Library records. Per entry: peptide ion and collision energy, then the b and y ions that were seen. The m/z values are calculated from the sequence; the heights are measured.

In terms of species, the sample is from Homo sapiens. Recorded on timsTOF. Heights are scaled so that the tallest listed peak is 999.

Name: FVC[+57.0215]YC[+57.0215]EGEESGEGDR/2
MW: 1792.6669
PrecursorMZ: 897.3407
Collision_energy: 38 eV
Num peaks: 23
247.144 440 b2
290.146 333 y2
347.167 684 y3
407.175 803 b3
476.210 399 y4
533.231 256 y5
570.238 357 b4
620.263 583 y6
730.269 351 b5
749.306 999 y7
859.311 624 b6
878.349 399 y8
916.333 523 b7
935.370 410 y9
1045.375 470 b8
1064.413 619 y10
1174.418 196 b9
1224.443 464 y11
1261.450 178 b10
1318.471 600 b11
1387.507 303 y12
1547.537 161 y13
1619.562 262 b14

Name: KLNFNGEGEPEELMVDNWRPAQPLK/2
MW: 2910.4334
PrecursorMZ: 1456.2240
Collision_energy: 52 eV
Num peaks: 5
485.308 999 y4
556.345 504 y5
617.341 890 b5
803.405 294 b7
1457.691 865 b13

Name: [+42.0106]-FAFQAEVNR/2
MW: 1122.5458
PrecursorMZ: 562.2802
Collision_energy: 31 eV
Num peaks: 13
261.123 415 b2
289.162 199 y2
388.230 322 y3
408.192 382 b3
517.273 279 y4
536.250 186 b4
588.310 999 y5
607.287 272 b5
716.369 511 y6
736.330 262 b6
863.437 206 y7
934.474 345 y8
949.441 292 b8

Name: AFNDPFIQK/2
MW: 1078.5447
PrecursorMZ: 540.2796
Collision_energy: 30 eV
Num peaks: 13
275.171 300 y2
333.156 199 b3
388.255 237 y3
448.183 260 b4
535.324 220 y4
545.235 380 b5
632.377 875 y5
692.304 211 b6
747.404 505 y6
805.388 99 b7
861.446 999 y7
933.446 226 b8
1008.515 215 y8

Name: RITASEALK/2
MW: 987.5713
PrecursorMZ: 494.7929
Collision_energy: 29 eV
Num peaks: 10
260.197 347 y2
331.234 193 y3
442.277 240 b4
529.309 300 b5
618.346 507 y6
658.352 762 b6
719.393 95 y7
729.389 999 b7
832.477 184 y8
842.473 747 b8

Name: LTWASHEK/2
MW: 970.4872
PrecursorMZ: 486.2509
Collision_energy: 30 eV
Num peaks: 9
276.155 187 y2
401.218 63 b3
413.214 113 y3
472.255 134 b4
500.246 590 y4
571.283 530 y5
757.363 999 y6
825.389 112 b7
858.410 512 y7

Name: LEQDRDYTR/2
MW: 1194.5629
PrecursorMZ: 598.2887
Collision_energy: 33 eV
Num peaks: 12
276.167 182 y2
371.193 300 b3
439.230 999 y3
486.219 303 b4
554.257 165 y4
642.321 214 b5
710.358 271 y5
757.348 271 b6
825.385 188 y6
920.411 271 b7
953.444 95 y7
1021.458 280 b8

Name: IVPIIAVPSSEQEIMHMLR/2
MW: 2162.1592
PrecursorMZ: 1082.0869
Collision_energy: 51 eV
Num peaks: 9
310.213 999 b3
419.243 960 y3
423.297 768 b4
536.381 577 b5
607.418 643 b6
706.486 624 b7
1057.528 643 y8
1457.688 720 y12
1556.756 307 y13